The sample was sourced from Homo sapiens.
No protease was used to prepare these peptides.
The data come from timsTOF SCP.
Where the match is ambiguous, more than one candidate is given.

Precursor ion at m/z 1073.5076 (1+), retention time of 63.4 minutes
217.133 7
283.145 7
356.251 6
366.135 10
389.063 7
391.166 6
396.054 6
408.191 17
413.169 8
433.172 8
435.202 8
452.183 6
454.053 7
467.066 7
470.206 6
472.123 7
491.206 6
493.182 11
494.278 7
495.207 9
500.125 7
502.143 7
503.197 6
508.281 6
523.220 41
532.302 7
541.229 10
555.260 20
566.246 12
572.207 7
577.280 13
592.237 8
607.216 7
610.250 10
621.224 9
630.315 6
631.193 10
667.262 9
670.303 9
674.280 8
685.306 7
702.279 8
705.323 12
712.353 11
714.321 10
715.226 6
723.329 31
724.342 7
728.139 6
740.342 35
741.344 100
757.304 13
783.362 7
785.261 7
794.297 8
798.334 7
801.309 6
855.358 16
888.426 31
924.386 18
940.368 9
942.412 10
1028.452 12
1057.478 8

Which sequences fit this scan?
GQFPFYDSI (very strong, 99%)

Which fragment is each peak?
741.344 = y6, 888.426 = y7, 577.280 = b5, 740.342 = b6, 855.358 = b7, 942.412 = b8, 413.169 = b4-17, 723.329 = b6-17, 924.386 = b8-18, 712.353 = a6, 366.135 = internal-YDS, 408.191 = internal-PFY, 523.220 = internal-PFYD, 555.260 = internal-FPFY, 610.250 = internal-PFYDS, 724.342 = b6-17 M+1

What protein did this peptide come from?
Serine/threonine-protein kinase 40 (STK40, Q8N2I9), residues 270 to 278.

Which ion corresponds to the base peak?
m/z 741.344, ion y6, the last 6 residues (PFYDSI), charge 1+.